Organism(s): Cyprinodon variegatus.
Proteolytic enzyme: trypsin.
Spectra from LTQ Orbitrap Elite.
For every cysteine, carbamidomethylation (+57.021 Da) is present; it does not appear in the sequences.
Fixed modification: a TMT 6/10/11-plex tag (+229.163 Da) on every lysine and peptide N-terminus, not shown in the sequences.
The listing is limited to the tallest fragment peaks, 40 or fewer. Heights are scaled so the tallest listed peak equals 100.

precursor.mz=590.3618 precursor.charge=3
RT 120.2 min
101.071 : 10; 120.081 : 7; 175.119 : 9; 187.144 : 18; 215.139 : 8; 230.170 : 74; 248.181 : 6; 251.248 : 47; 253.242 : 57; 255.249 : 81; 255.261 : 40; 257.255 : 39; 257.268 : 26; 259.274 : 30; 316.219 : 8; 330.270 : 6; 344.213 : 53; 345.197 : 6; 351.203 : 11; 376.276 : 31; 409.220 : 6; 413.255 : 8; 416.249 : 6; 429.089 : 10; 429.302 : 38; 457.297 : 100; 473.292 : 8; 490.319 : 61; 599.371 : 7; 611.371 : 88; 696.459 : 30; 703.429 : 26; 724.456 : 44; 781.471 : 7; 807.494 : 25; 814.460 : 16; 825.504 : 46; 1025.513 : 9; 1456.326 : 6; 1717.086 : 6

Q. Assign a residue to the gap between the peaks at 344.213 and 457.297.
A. Subtraction gives 113.084, which matches the residue mass of leucine or isoleucine (L/I) (113.084).

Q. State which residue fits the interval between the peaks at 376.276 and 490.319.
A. The match is asparagine (N): gap 114.043, residue mass 114.043.

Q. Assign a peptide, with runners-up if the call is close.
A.
1. NIPGITLQNVNK 99%

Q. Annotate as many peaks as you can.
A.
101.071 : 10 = imm. Q; 120.081 : 7 = unassigned; 175.119 : 9 = unassigned; 187.144 : 18 = IT-CO internal; 215.139 : 8 = IT internal; 230.170 : 74 = intact tag; 248.181 : 6 = unassigned; 251.248 : 47 = unassigned; 253.242 : 57 = unassigned; 255.249 : 81 = unassigned; 255.261 : 40 = unassigned; 257.255 : 39 = unassigned; 257.268 : 26 = unassigned; 259.274 : 30 = unassigned; 316.219 : 8 = a1+; 330.270 : 6 = unassigned; 344.213 : 53 = b1+; 345.197 : 6 = unassigned; 351.203 : 11 = unassigned; 376.276 : 31 = y1+; 409.220 : 6 = unassigned; 413.255 : 8 = unassigned; 416.249 : 6 = y5++; 429.089 : 10 = unassigned; 429.302 : 38 = a2+; 457.297 : 100 = b2+; 473.292 : 8 = y2-NH3+; 490.319 : 61 = y2+; 599.371 : 7 = unassigned; 611.371 : 88 = b4+; 696.459 : 30 = a5+; 703.429 : 26 = y4+; 724.456 : 44 = b5+; 781.471 : 7 = unassigned; 807.494 : 25 = b6-H2O+; 814.460 : 16 = y5-NH3+; 825.504 : 46 = b6+; 1025.513 : 9 = unassigned; 1456.326 : 6 = unassigned; 1717.086 : 6 = unassigned

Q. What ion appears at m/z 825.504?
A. m/z 825.504: b6+, the first 6 residues (NIPGIT), charge 1+.

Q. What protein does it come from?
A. Ribosomal protein L4 (A0A3Q2CHN4), residues 236 to 247; the same sequence is also encoded elsewhere (other genes: 1).

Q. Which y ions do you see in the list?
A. y1, y2, y4 and y5.

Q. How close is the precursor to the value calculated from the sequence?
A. m/z calculated: 590.3610. Resulting error: +1.3 ppm.